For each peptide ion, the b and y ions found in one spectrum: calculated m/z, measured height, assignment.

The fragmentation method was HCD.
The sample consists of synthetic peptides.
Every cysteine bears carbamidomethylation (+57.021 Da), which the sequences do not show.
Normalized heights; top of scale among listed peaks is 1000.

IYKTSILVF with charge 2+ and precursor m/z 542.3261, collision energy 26
	mz[166.086]=680 [y1]
	mz[265.155]=520 [y2]
	mz[277.155]=90 [b2]
	mz[378.239]=30 [y3]
	mz[405.250]=20 [b3]
	mz[410.252]=200 [b7++]
	mz[459.787]=100 [b8++]
	mz[706.413]=240 [b6]
	mz[807.497]=280 [y7]
	mz[819.497]=1000 [b7]
	mz[918.566]=430 [b8]
	mz[970.561]=170 [y8]

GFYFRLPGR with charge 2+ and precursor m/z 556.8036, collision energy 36
	mz[175.119]=1000 [y1]
	mz[205.097]=424 [b2]
	mz[232.140]=85 [y2]
	mz[299.693]=85 [y5++]
	mz[329.193]=966 [y3]
	mz[368.160]=424 [b3]
	mz[373.227]=136 [y6++]
	mz[442.277]=949 [y4]
	mz[454.759]=237 [y7++]
	mz[515.229]=34 [b4]
	mz[528.293]=102 [y8++]
	mz[598.378]=34 [y5]
	mz[671.330]=576 [b5]
	mz[745.447]=51 [y6]
	mz[784.414]=271 [b6]
	mz[908.510]=34 [y7]
	mz[938.488]=407 [b8]

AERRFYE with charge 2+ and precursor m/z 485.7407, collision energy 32
	mz[148.060]=380 [y1]
	mz[201.087]=140 [b2]
	mz[257.148]=310 [b4++]
	mz[311.124]=220 [y2]
	mz[330.682]=130 [b5++]
	mz[357.188]=50 [b3]
	mz[385.701]=1000 [y5++]
	mz[412.214]=240 [b6++]
	mz[450.222]=70 [y6++]
	mz[513.289]=40 [b4]
	mz[614.293]=110 [y4]